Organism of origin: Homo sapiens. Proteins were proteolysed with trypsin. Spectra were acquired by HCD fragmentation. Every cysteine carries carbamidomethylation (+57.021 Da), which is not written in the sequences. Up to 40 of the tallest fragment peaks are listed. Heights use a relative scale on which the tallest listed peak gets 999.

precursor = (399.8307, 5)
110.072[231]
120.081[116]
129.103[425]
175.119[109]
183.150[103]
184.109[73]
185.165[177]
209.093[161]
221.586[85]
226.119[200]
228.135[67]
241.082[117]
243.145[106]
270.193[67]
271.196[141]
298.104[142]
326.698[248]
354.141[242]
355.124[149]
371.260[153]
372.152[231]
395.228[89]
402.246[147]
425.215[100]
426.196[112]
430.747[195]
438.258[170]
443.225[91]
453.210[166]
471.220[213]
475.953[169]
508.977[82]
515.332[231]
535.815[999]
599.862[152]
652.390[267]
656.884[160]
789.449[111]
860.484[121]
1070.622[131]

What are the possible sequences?
QEGGVVINKPIAHHLLNR, probability 0.99

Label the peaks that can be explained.
110.072 Imm-H
175.119 y1
228.135 internal-IN
241.082 b2-NH3
243.145 internal-NK
298.104 b3-NH3
326.698 y5++
354.141 b4-H2O
355.124 b4-NH3
372.152 b4
395.228 y6++
402.246 y3
430.747 y7++
438.258 y11+++
443.225 a5
453.210 b5-H2O
471.220 b5
475.953 y12+++
508.977 y13+++
515.332 y4
535.815 y9++
599.862 y10++
652.390 y5
656.884 y11++
789.449 y6
860.484 y7
1070.622 y9

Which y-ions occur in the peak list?
y1, y3, y4, y5, y6, y7, y9, y10, y11, y12 and y13.

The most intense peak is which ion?
m/z 535.815: y9++, the last 9 residues (PIAHHLLNR), charge 2+.

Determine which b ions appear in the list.
b4 and b5.

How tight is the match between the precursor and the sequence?
That is an error of -0.1 ppm, since the calculated m/z is 399.8308.